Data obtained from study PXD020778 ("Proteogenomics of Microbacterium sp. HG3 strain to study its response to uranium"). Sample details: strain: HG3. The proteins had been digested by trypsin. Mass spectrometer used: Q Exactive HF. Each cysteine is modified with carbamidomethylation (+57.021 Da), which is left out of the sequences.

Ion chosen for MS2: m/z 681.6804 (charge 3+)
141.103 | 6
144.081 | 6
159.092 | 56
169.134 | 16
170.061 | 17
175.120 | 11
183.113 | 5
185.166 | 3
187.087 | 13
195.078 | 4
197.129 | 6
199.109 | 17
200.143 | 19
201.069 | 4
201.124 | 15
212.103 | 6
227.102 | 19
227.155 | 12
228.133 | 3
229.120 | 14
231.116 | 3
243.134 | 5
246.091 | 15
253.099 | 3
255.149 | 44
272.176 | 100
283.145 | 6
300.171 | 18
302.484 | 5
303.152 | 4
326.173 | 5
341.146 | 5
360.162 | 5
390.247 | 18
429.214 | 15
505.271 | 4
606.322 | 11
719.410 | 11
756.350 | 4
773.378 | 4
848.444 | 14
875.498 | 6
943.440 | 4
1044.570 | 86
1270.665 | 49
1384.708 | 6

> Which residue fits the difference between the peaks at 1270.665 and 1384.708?
Taking the difference yields 114.043, in agreement with asparagine (N), residue mass 114.043.

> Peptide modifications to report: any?
No, none.

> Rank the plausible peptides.
1. WIEVMNPEPVELTDKSR: confident, 99%

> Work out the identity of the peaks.
159.092 Imm-W, 169.134 PV-CO internal, 175.120 y1, 197.129 PV internal, 199.109 PE-CO internal, 201.124 EV-CO internal, 212.103 NP internal, 227.102 PE internal, 229.120 EV internal, 231.116 VM internal, 243.134 IE internal, 246.091 MN internal, 272.176 a2, 300.171 b2, 326.173 EPV internal, 341.146 NPE internal, 360.162 EVM internal, 390.247 y3, 429.214 b3, 505.271 y4, 606.322 y5, 719.410 y6, 848.444 y7, 1044.570 y9, 1270.665 y11, 1384.708 y12

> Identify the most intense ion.
The ion a2 gives the peak at m/z 272.176; it corresponds to the first 2 residues (WI), charge 1+, minus CO.

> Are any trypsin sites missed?
1 missed: after K15.

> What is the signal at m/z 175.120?
At m/z 175.120 the ion is y1, which denotes the last residue (R), charge 1+.

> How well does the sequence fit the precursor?
The calculated m/z is 681.6787, so the error is +2.5 ppm.